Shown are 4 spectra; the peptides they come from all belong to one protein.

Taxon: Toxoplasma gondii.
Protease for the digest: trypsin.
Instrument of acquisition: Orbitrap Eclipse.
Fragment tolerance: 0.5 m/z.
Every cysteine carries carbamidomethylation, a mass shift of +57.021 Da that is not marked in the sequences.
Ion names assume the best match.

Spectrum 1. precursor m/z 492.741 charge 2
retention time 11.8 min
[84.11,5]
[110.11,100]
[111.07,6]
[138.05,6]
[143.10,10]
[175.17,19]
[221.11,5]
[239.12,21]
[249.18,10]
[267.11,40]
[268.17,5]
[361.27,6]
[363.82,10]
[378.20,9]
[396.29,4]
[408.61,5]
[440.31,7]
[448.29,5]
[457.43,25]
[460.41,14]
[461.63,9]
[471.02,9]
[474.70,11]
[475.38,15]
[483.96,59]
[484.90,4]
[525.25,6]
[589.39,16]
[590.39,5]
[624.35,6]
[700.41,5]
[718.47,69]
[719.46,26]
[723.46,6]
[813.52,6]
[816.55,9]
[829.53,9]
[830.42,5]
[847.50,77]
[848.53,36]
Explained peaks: 175.17 = y(1) | 361.27 = y(3) | 460.41 = y(4) | 589.39 = y(5) | 718.47 = y(6) | 847.50 = y(7) | 267.11 = b(2) | 396.29 = b(3) | 525.25 = b(4) | 624.35 = b(5) | 723.46 = b(6) | 700.41 = y(6)-H2O | 829.53 = y(7)-H2O | 249.18 = b(2)-H2O | 378.20 = b(3)-H2O | 239.12 = a(2) | 483.96 = p-H2O 2+ | 590.39 = y(5) iso1 | 719.46 = y(6) iso1 | 848.53 = y(7) iso1
Candidate peptides:
- HEEEVVSR, 0.99

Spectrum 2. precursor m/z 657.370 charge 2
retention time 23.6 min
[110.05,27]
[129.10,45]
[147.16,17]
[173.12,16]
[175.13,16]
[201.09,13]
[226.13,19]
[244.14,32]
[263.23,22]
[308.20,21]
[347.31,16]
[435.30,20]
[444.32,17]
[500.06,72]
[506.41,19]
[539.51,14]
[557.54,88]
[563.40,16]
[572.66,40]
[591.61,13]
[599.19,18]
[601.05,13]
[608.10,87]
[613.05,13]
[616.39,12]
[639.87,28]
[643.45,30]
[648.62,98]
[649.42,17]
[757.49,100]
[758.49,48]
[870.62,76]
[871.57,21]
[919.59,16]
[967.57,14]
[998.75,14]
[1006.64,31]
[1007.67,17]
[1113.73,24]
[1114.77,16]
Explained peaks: 175.13 = y(1) | 435.30 = y(3) | 506.41 = y(4) | 643.45 = y(5) | 757.49 = y(6) | 870.62 = y(7) | 998.75 = y(8) | 500.06 = y(8) 2+ | 1113.73 = y(9) | 608.10 = y(10) 2+ | 201.09 = b(2) | 444.32 = b(4) | 173.12 = a(2) | 557.54 = y(9) 2+ or b(5) | 648.62 = p-H2O 2+ | 110.05 = immonium H | 758.49 = y(6) iso1 | 871.57 = y(7) iso1 | 1114.77 = y(9) iso1
Candidate peptides:
- VTDKINHALFR, 0.99

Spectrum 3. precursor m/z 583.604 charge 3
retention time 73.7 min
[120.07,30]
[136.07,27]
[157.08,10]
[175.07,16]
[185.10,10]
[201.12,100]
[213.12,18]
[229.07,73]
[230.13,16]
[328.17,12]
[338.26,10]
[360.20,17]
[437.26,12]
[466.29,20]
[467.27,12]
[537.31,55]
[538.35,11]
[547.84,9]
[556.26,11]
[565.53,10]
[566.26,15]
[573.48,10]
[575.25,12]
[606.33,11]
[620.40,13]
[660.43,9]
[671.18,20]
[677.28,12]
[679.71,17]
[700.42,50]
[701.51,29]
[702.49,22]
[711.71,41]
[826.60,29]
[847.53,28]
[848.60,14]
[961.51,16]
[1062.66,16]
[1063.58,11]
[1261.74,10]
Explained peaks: 175.07 = y(1) | 338.26 = y(2) | 466.29 = y(3) | 537.31 = y(4) | 700.42 = y(5) | 847.53 = y(6) | 961.51 = y(7) | 1062.66 = y(8) | 711.71 = y(11) 2+ | 229.07 = b(2) | 328.17 = b(3) | 157.08 = y(1)-H2O | 201.12 = a(2) | 120.07 = immonium F | 136.07 = immonium Y | 538.35 = y(4) iso1 | 701.51 = y(5) iso1 | 848.60 = y(6) iso1 | 1063.58 = y(8) iso1
Candidate peptides:
- DLVPDM(ox)TNFYAQYR, 0.99

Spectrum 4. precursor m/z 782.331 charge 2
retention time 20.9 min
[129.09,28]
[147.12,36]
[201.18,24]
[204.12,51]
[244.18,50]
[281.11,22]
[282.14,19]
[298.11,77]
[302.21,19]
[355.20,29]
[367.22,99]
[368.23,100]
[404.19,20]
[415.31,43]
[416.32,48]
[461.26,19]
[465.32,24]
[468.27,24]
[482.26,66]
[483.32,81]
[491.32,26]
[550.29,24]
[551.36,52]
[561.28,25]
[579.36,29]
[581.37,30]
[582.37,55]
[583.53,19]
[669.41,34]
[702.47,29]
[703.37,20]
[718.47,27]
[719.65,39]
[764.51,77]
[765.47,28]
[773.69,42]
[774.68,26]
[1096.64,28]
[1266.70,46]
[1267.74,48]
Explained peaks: 147.12 = y(1) | 244.18 = y(2) | 404.19 = y(3) | 491.32 = y(4) | 483.32 = y(8) 2+ | 1096.64 = y(9) | 1266.70 = y(11) | 702.47 = y(12) 2+ | 298.11 = b(2) | 355.20 = b(3) | 468.27 = b(4) | 129.09 = y(1)-H2O | 281.11 = b(2)-NH3 | 773.69 = p-H2O 2+
Candidate peptides:
- CHGIMNCTVSCPK, 0.99

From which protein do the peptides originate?
Succinate dehydrogenase [ubiquinone] iron-sulfur subunit, mitochondrial (TGME49_215280, A0A125YH79).

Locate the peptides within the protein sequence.
HEEEVVSR (142-149), VTDKINHALFR (150-160), DLVPDMTNFYAQYR (179-192), CHGIMNCTVSCPK (284-296).

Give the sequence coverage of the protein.
Coverage by residue: 46 of 342 (13%).